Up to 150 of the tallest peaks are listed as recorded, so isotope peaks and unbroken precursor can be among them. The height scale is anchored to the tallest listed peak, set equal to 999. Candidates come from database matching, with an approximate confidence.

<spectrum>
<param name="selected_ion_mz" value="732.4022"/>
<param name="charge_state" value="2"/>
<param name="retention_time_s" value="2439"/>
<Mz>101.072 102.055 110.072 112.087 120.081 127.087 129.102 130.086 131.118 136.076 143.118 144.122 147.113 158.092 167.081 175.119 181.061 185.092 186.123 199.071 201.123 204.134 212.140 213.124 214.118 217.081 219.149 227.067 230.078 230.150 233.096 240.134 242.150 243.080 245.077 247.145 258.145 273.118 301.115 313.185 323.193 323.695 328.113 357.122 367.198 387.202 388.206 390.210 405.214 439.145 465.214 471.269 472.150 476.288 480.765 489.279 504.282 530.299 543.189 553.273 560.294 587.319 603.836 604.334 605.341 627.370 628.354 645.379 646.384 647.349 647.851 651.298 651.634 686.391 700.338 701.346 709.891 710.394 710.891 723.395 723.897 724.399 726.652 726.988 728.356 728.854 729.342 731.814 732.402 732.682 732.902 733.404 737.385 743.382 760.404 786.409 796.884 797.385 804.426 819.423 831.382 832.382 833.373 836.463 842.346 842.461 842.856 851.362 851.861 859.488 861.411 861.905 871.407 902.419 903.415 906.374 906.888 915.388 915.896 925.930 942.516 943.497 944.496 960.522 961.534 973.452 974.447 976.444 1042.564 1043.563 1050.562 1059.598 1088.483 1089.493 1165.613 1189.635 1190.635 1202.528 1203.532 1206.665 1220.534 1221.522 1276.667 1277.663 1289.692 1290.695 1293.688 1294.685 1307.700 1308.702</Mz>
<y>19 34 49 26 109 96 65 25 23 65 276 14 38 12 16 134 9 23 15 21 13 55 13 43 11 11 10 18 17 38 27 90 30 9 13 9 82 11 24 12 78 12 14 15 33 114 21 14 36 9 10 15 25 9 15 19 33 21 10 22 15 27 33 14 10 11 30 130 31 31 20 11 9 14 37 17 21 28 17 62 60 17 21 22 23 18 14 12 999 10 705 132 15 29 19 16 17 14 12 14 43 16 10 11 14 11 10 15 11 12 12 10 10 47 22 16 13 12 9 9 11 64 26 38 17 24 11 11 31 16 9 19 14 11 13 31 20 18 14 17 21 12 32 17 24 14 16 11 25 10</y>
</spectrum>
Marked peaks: 175.119 [y1], 645.379 [y5], 760.404 [y6], 960.522 [y8], 480.765 [y8²⁺], 1059.598 [y9], 530.299 [y9²⁺], 1206.665 [y10], 603.836 [y10²⁺], 1293.688 [y11], 647.349 [y11²⁺], 258.145 [b2], 405.214 [b3], 504.282 [b4], 819.423 [b7], 1289.692 [b11], 158.092 [y1-NH3], 627.370 [y5-H2O], 628.354 [y5-NH3], 743.382 [y6-NH3], 942.516 [y8-H2O], 943.497 [y8-NH3], 1042.564 [y9-NH3], 1189.635 [y10-NH3], 1276.667 [y11-NH3], 240.134 [b2-H2O], 387.202 [b3-H2O], 587.319 [b5-H2O], 686.391 [b6-H2O], 143.118 [a1], 230.150 [a2], 476.288 [a4], 723.395 [p-H2O²⁺], 732.402 [p²⁺], 201.123 [int VT], 219.149 [int FV-CO], 247.145 [int FV], 471.269 [int SNLR], 112.087 [imm R-NH3], 120.081 [imm F], 144.122 [a1 13C], 388.206 [b3-H2O 13C], 604.334 [y10²⁺ 13C], 646.384 [y5 13C], 647.851 [y11²⁺ 13C], 723.897 [p-H2O²⁺ 13C], 724.399 [p-H2O²⁺ 13C2], 732.902 [p²⁺ 13C], 733.404 [p²⁺ 13C2], 944.496 [y8-NH3 13C], 961.534 [y8 13C], 1043.563 [y9-NH3 13C], 1190.635 [y10-NH3 13C], 1277.663 [y11-NH3 13C], 1290.695 [b11 13C], 1294.685 [y11 13C]
Peptide call: [Carbamidomethyl]-LSFVTVDSNLRR (strong)
PTMs: carbamidomethylation on the N-terminus | Calculated monoisotopic mass: 1462.7892 Da | Matched intensity: 67% | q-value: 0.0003 | Source protein: Alpha-2-macroglobulin (A2M, Q7SIH1) | Residues: 350-361 | Organism: Bos taurus | Measured neutral mass: 1462.790 Da

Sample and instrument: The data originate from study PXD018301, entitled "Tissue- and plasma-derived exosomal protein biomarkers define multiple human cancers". The study covers Homo sapiens and Mus musculus. Sample conditions: strain: 4T1 (breast cancer cell line); material: exosomes from cell culture supernatant; extract: sequential ultracentrifugation, tryptic digest. Enzyme: trypsin. Fragmentation mode: HCD.